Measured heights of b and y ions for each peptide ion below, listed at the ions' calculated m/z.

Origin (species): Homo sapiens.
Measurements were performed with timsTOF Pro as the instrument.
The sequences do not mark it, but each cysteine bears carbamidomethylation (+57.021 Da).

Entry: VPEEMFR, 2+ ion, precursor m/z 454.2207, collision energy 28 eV
<pre>
322.187[177] <y2+>;
326.171[235] <b3+>;
453.228[290] <y3+>;
582.270[375] <y4+>;
711.313[1000] <y5+>;
808.366[618] <y6+>
</pre>

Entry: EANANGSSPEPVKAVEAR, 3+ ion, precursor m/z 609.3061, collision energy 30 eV
<pre>
273.156[295] <y5++>;
315.130[434] <b3+>;
386.737[536] <y7++>;
435.264[632] <y8++>;
474.267[590] <y4+>;
545.304[452] <y5+>;
548.311[584] <y10++>;
591.828[355] <y11++>;
635.344[476] <y12++>;
663.854[614] <y13++>;
673.399[596] <y6+>;
720.876[639] <y14++>;
731.295[392] <b8+>;
756.394[374] <y15++>;
772.468[343] <y7+>;
813.416[1000] <y16++>;
869.520[241] <y8+>;
998.563[380] <y9+>;
1095.616[151] <y10+>;
1182.648[277] <y11+>
</pre>

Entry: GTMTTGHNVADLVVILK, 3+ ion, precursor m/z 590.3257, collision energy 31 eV
<pre>
260.197[1000] <y2+>;
290.117[136] <b3+>;
373.281[333] <y3+>;
391.165[95] <b4+>;
472.349[684] <y4+>;
485.321[51] <y9++>;
485.724[406] <b10++>;
492.212[124] <b5+>;
543.238[102] <b11++>;
571.418[197] <y5+>;
599.780[292] <b12++>;
610.872[265] <y11++>;
684.502[170] <y6+>;
689.906[445] <y13++>;
740.430[474] <y14++>;
799.529[316] <y7+>;
800.336[92] <b8+>;
805.950[275] <y15++>;
870.566[195] <y8+>;
899.404[139] <b9+>;
969.634[161] <y9+>;
970.441[51] <b10+>;
1083.677[270] <y10+>;
1085.468[56] <b11+>;
1198.552[95] <b12+>;
1277.758[51] <y12+>;
1297.620[78] <b13+>
</pre>

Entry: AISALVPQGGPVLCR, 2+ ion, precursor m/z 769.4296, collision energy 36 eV
<pre>
272.160[469] <b3+>;
335.150[549] <y2+>;
343.198[722] <b4+>;
448.234[56] <y3+>;
456.282[395] <b5+>;
555.350[932] <b6+>;
644.355[352] <y5+>;
758.398[376] <y7+>;
983.509[1000] <y9+>;
1082.578[284] <y10+>;
1195.662[451] <y11+>
</pre>

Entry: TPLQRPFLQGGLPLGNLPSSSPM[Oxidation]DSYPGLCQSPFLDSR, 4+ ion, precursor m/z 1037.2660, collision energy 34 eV
<pre>
262.151[364] <y2+>;
490.262[611] <y4+>;
637.330[496] <y5+>;
654.875[595] <b12++>;
688.835[843] <y12++>;
734.383[463] <y6+>;
770.367[339] <y13++>;
813.883[496] <y14++>;
821.415[248] <y7+>;
902.017[1000] <b17++>;
993.440[653] <y17++>;
1036.956[777] <y18++>;
1081.092[992] <b21++>;
1081.615[438] <b9+>;
1109.504[545] <y9+>;
1123.988[934] <y20++>;
1195.658[504] <b11+>;
1376.663[488] <y12+>;
1385.697[645] <b26++>
</pre>

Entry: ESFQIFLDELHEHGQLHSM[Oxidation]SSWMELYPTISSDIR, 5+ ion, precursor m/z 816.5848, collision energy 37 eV
<pre>
288.203[361] <y2+>;
364.150[425] <b3+>;
403.230[356] <y3+>;
444.743[370] <y8++>;
490.262[265] <y4+>;
492.209[283] <b4+>;
526.275[260] <y9++>;
577.294[1000] <y5+>;
605.293[416] <b5+>;
690.378[420] <y6+>;
791.426[329] <y7+>;
888.479[662] <y8+>;
962.465[251] <b16++>;
966.448[265] <y16++>;
980.472[82] <b8+>;
1051.542[160] <y9+>;
1074.511[361] <b18++>;
1148.029[288] <b19++>;
1164.626[242] <y10+>;
1199.064[311] <y20++>
</pre>

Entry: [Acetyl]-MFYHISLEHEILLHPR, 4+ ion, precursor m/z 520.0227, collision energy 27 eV
<pre>
272.172[968] <y2+>;
409.231[866] <y3+>;
507.796[662] <y8++>;
522.315[1000] <y4+>;
572.317[536] <y9++>;
600.779[181] <b9++>;
621.249[268] <b4+>;
635.399[496] <y5+>;
665.300[213] <b10++>;
721.842[583] <b11++>;
728.917[567] <y12++>;
748.483[465] <y6+>;
821.365[252] <b6+>;
877.525[378] <y7+>;
1063.492[394] <b8+>;
1343.743[79] <y11+>
</pre>

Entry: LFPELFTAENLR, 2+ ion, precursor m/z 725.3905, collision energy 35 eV
<pre>
402.246[452] <y3+>;
531.289[563] <y4+>;
602.326[1000] <y5+>;
703.373[808] <y6+>;
850.442[215] <y7+>;
963.526[267] <y8+>;
1048.535[533] <b9+>;
1092.568[81] <y9+>;
1189.621[444] <y10+>
</pre>

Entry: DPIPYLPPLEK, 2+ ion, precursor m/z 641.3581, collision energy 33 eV
<pre>
326.171[280] <b3+>;
389.239[219] <y3+>;
423.224[286] <b4+>;
486.292[575] <y4+>;
583.345[1000] <y5+>;
586.287[128] <b5+>;
696.429[140] <y6+>;
699.371[264] <b6+>;
859.492[264] <y7+>;
956.545[620] <y8+>;
1006.561[210] <b9+>;
1069.629[340] <y9+>
</pre>

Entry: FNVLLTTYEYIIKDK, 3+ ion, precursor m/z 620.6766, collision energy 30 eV
<pre>
262.119[566] <b2+>;
361.187[434] <b3+>;
390.235[264] <y3+>;
390.237[403] <y6++>;
474.271[512] <b4+>;
503.319[589] <y4+>;
586.814[845] <y9++>;
616.403[659] <y5+>;
637.337[597] <y10++>;
693.879[907] <y11++>;
750.421[1000] <y12++>;
779.466[473] <y6+>;
799.945[178] <b13++>;
799.956[814] <y13++>;
856.977[860] <y14++>;
908.509[542] <y7+>;
952.514[109] <b8+>;
1071.572[465] <y8+>;
1081.556[326] <b9+>;
1172.620[326] <y9+>;
1273.667[318] <y10+>
</pre>

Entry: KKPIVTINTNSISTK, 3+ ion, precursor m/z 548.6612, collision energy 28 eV
<pre>
257.197[462] <b2+>;
334.229[374] <b6++>;
335.193[378] <y3+>;
354.250[697] <b3+>;
375.703[441] <y7++>;
390.771[597] <b7++>;
447.792[349] <b8++>;
448.277[513] <y4+>;
467.334[336] <b4+>;
489.267[344] <y9++>;
535.309[441] <y5+>;
555.338[134] <b10++>;
566.402[290] <b5+>;
649.352[1000] <y6+>;
655.396[399] <b12++>;
667.450[571] <b6+>;
694.393[395] <y13++>;
750.399[420] <y7+>;
780.534[286] <b7+>;
864.442[794] <y8+>;
894.577[252] <b8+>;
977.526[151] <y9+>;
995.625[38] <b9+>;
1078.574[344] <y10+>
</pre>

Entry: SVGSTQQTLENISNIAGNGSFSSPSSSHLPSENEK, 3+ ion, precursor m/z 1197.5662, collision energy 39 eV
<pre>
276.155[671] <y2+>;
390.198[569] <y3+>;
606.273[772] <y5+>;
656.312[1000] <y12++>;
703.326[72] <y6+>;
789.374[383] <b8+>;
816.410[311] <y7+>;
816.879[341] <y15++>;
953.469[371] <y8+>;
1031.500[419] <b10+>;
1066.498[317] <y21++>;
1452.186[287] <y28++>;
1459.702[108] <b14+>
</pre>

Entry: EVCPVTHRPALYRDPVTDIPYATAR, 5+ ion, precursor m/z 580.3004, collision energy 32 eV
<pre>
246.156[90] <y2+>;
339.682[210] <y6++>;
347.204[208] <y3+>;
389.149[55] <b3+>;
418.241[545] <y4+>;
504.261[94] <y9++>;
574.287[34] <b10++>;
581.304[1000] <y5+>;
585.270[34] <b5+>;
602.322[90] <y11++>;
678.357[999] <y6+>;
712.361[95] <b12++>;
737.886[169] <y13++>;
790.412[69] <b13++>;
791.441[108] <y7+>;
819.418[57] <y14++>;
847.925[139] <b14++>;
896.452[28] <b15++>;
906.468[67] <y8+>;
960.005[100] <y17++>;
979.478[42] <b8+>;
996.510[106] <b17++>;
1007.516[12] <y9+>;
1054.023[132] <b18++>;
1106.584[15] <y10+>;
1110.565[103] <b19++>;
1203.637[78] <y11+>;
1206.643[65] <y21++>
</pre>